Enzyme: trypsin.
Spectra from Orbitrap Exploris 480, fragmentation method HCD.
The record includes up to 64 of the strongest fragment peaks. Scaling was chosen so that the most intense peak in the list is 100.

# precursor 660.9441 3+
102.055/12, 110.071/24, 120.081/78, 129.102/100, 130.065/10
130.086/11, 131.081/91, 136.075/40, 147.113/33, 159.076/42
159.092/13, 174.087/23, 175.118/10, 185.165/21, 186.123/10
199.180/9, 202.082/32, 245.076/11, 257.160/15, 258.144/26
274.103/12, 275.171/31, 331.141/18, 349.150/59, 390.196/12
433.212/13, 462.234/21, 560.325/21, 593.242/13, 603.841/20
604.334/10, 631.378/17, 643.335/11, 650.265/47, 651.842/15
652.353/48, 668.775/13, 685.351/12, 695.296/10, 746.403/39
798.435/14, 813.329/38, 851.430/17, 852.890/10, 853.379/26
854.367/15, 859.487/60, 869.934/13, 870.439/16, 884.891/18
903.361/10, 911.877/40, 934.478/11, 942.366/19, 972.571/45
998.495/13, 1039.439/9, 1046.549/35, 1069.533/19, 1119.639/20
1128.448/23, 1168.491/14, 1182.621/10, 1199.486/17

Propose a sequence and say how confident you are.
1. SADELEHAWEYGC(+57.02)NGSR 99%

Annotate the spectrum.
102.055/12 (E immonium), 110.071/24 (H immonium), 120.081/78 (unassigned), 129.102/100 (unassigned), 130.065/10 (unassigned)
130.086/11 (unassigned), 131.081/91 (a2), 136.075/40 (Y immonium), 147.113/33 (unassigned), 159.076/42 (b2)
159.092/13 (W immonium), 174.087/23 (unassigned), 175.118/10 (y1), 185.165/21 (unassigned), 186.123/10 (unassigned)
199.180/9 (unassigned), 202.082/32 (unassigned), 245.076/11 (unassigned), 257.160/15 (unassigned), 258.144/26 (unassigned)
274.103/12 (b3), 275.171/31 (unassigned), 331.141/18 (unassigned), 349.150/59 (unassigned), 390.196/12 (unassigned)
433.212/13 (y4), 462.234/21 (unassigned), 560.325/21 (unassigned), 593.242/13 (y5), 603.841/20 (unassigned)
604.334/10 (unassigned), 631.378/17 (unassigned), 643.335/11 (unassigned), 650.265/47 (y6), 651.842/15 (unassigned)
652.353/48 (unassigned), 668.775/13 (y11^2), 685.351/12 (unassigned), 695.296/10 (unassigned), 746.403/39 (unassigned)
798.435/14 (unassigned), 813.329/38 (y7), 851.430/17 (unassigned), 852.890/10 (unassigned), 853.379/26 (b8)
854.367/15 (y14^2), 859.487/60 (unassigned), 869.934/13 (unassigned), 870.439/16 (unassigned), 884.891/18 (unassigned)
903.361/10 (y15-17^2), 911.877/40 (y15^2), 934.478/11 (unassigned), 942.366/19 (y8), 972.571/45 (unassigned)
998.495/13 (unassigned), 1039.439/9 (b9), 1046.549/35 (unassigned), 1069.533/19 (unassigned), 1119.639/20 (unassigned)
1128.448/23 (y9), 1168.491/14 (b10), 1182.621/10 (unassigned), 1199.486/17 (y10)
Further peaks fit a co-eluting peptide: NSFLLDKIDQK (2+, m/z 660.86): 147.113 [y1]; 202.082 [b2]; 275.171 [y2]; 349.150 [b3]; 390.196 [y3]; 462.234 [b4]; 631.378 [y5]; 746.403 [y6]; 859.487 [y7]; 972.571 [y8]; 1046.549 [b9]; 1119.639 [y9]